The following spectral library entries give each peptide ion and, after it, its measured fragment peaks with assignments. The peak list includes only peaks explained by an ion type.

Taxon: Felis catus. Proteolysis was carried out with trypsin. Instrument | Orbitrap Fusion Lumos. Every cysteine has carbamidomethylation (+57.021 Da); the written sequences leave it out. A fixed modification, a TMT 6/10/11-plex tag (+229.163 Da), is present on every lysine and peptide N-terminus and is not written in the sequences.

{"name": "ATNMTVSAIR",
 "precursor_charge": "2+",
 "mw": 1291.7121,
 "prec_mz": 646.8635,
 "mz": [175.118, 230.169, 273.212, 301.207, 516.295, 545.340, 637.856, 730.373, 748.383, 847.450, 891.472, 934.476, 992.516, 1005.521],
 "intensity": [66, 100, 14, 31, 28, 23, 19, 23, 57, 33, 20, 35, 31, 26],
 "annotation": ["y1", "whole tag", "a1", "b1", "b3", "y5", "precursor-H2O++", "b5-H2O", "b5", "b6", "y8", "b7", "y9", "b8"]}
Estimated probability: 99%

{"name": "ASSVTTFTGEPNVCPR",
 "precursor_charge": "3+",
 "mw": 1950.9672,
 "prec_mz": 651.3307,
 "mz": [120.080, 159.076, 175.119, 212.102, 221.128, 230.170, 249.123, 255.144, 272.171, 301.207, 311.170, 371.686, 388.239, 415.175, 432.202, 457.261, 475.271, 531.270, 546.344, 556.329, 574.339, 645.312, 657.377, 675.386, 742.366, 748.443, 758.423, 776.434, 871.408, 923.502, 928.429, 1029.478, 1176.547, 1210.618],
 "intensity": [43, 6, 7, 11, 6, 29, 6, 6, 12, 5, 5, 10, 5, 4, 14, 6, 27, 9, 10, 7, 31, 12, 20, 29, 100, 5, 38, 40, 6, 9, 33, 25, 7, 5],
 "annotation": ["Imm-F", "TG internal", "y1", "PN internal", "TF-CO internal", "whole tag", "TF internal", "y2-NH3", "y2", "b1", "PNV internal", "y6++", "b2", "y3-NH3", "y3", "b3-H2O", "b3", "y4", "a4", "b4-H2O", "b4", "y5", "b5-H2O", "b5", "y6", "a6", "b6-H2O", "b6", "y7", "b7", "y8", "y9", "y10", "b10"]}
Estimated probability: 99%

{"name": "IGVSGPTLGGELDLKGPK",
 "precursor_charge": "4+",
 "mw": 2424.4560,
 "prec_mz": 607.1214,
 "mz": [102.055, 230.170, 376.276, 400.276, 444.306, 471.349, 473.329, 499.344, 500.850, 530.350, 558.364, 586.376, 614.905, 625.387, 643.398, 679.427, 707.938, 736.448, 792.989, 813.503, 823.487, 841.498, 843.511],
 "intensity": [5, 27, 41, 11, 10, 7, 8, 18, 31, 23, 26, 22, 22, 7, 42, 7, 29, 100, 18, 5, 28, 23, 7],
 "annotation": ["Imm-E", "whole tag", "y1", "b2", "y4++", "a3", "y2", "b3", "y5++", "y3", "y6++", "b4", "y7++", "b5-H2O", "b5", "y8++", "y9++", "y10++", "y11++", "a7", "b7-H2O", "b7", "y12++"]}
Estimated probability: 99%

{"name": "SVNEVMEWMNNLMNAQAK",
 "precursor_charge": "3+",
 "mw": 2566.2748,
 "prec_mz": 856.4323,
 "mz": [104.053, 159.091, 230.170, 376.276, 447.313, 530.313, 575.372, 646.409, 659.356, 758.424, 760.450, 889.465, 891.489, 1018.508, 1204.584],
 "intensity": [17, 67, 100, 52, 40, 15, 30, 14, 45, 67, 41, 36, 38, 89, 16],
 "annotation": ["Imm-M", "Imm-W", "whole tag", "y1", "y2", "b3", "y3", "y4", "b4", "b5", "y5", "b6", "y6", "b7", "b8"]}
Estimated probability: 99%

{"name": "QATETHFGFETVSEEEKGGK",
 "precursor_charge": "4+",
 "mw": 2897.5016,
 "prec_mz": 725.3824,
 "mz": [110.071, 230.170, 376.276, 449.234, 551.280, 659.355, 661.370, 710.902, 730.857, 760.402, 761.428, 825.947, 899.483, 927.994, 1001.533],
 "intensity": [42, 100, 58, 28, 48, 31, 64, 33, 25, 63, 63, 43, 47, 68, 47],
 "annotation": ["Imm-H", "whole tag", "y1", "b6++", "b8++", "b4", "y8++", "y9++", "b11-H2O++", "b5", "y10++", "y11++", "y12++", "y13++", "y14++"]}
Estimated probability: 99%